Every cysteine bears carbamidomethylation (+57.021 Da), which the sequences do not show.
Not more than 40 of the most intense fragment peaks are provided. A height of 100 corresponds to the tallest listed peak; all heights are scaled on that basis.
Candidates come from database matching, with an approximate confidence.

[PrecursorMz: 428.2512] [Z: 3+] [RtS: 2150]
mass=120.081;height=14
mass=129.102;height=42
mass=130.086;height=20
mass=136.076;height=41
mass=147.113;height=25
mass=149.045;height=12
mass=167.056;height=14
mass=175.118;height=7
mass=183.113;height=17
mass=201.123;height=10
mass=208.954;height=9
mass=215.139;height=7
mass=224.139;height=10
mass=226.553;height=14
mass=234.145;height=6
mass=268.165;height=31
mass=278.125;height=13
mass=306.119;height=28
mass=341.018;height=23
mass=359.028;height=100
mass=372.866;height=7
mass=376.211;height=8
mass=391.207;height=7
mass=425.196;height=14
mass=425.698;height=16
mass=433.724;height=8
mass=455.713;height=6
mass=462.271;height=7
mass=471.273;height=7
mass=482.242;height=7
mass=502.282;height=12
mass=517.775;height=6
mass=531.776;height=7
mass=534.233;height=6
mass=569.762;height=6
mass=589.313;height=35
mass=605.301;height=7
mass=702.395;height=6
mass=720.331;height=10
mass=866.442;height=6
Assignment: EVLESLKHLSK
Estimated confidence: 90%
Next best: none
Elemental formula: C57H99N15O18 | Theoretical neutral mass: 1281.7293 Da | Matched intensity: 18% | Backbone bonds with an ion: 3 of 10 | Protein: DNA mismatch repair protein MutL (Ferpe_1971, H9UES6) | Location: 393-403 | Species: Fervidobacterium pennivorans | Observed mass: 1281.732 Da
Fragment matches: {"y1-H2O": 129.102, "y1-NH3": 130.086, "y1": 147.113, "a2": 201.123, "y2": 234.145, "y8-H2O++": 462.271, "y8++": 471.273}

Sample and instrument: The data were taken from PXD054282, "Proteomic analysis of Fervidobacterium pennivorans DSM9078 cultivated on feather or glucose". In terms of species, the sample is from Fervidobacterium pennivorans DSM 9078. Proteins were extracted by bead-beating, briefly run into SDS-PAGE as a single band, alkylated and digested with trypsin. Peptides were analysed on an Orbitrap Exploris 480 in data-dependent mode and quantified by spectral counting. Experimental condition: strain: DSM 9078; genome: CP003260. Cleaved with trypsin. Data acquired on Orbitrap Exploris 480.